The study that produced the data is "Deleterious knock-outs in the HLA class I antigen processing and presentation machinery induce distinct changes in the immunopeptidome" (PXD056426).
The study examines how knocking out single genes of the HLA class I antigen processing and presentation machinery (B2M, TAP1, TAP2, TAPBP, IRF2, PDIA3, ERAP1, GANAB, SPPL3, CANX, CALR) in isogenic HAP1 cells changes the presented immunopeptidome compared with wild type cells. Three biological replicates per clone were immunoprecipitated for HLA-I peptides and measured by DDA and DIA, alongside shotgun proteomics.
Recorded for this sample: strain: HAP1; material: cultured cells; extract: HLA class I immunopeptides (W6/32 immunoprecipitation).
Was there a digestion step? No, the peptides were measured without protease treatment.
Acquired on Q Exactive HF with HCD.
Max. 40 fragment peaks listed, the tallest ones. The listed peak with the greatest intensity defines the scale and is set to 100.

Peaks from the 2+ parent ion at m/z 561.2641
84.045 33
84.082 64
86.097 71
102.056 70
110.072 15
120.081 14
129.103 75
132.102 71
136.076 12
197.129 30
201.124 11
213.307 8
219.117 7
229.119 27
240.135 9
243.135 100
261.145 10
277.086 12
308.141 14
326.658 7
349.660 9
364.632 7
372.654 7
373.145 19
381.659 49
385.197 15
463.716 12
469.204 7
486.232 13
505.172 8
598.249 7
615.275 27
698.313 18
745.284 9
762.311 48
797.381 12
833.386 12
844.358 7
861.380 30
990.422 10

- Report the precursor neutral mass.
  The m/z less the proton mass (1.00728), all multiplied by 2, is 1120.514 Da.

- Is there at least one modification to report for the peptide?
  Yes, the peptide is modified: oxidation on M6.

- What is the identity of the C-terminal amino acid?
  Leucine or isoleucine [L/I].

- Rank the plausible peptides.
  * KENNEM[+15.9949]VEL (almost certain, 99%)

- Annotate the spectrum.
  243.14: y2-H2O, 132.10: y1, 86.10: immonium L/I, 102.06: immonium E, 84.08: immonium K-NH3, 381.66: b6^2+, 762.31: b6, 84.05: immonium E-H2O, 861.38: b7, 229.12: int VE, 615.28: b5, 373.15: b6-NH3^2+, 698.31: b6-CH4SO, 308.14: b5^2+, 486.23: b4, 277.09: int EM[+15.9949], 833.39: a7, 797.38: b7-CH4SO, 201.12: int VE-CO, 990.42: b8, 261.15: y2, 240.14: b2-H2O, 745.28: b6-NH3, 505.17: int NNEM[+15.9949], 844.36: b7-NH3, 372.65: b6-H2O^2+, 469.20: b4-NH3, 598.25: b5-NH3

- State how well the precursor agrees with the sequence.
  +5.9 ppm, based on a calculated m/z of 561.2608.

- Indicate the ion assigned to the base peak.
  The identity of the m/z 243.135 peak is y2-H2O: the last 2 residues (EL), charge 1+ after loss of water.

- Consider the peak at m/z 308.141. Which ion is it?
  Assignment for m/z 308.141: b5^2+, i.e. the first 5 residues (KENNE), charge 2+.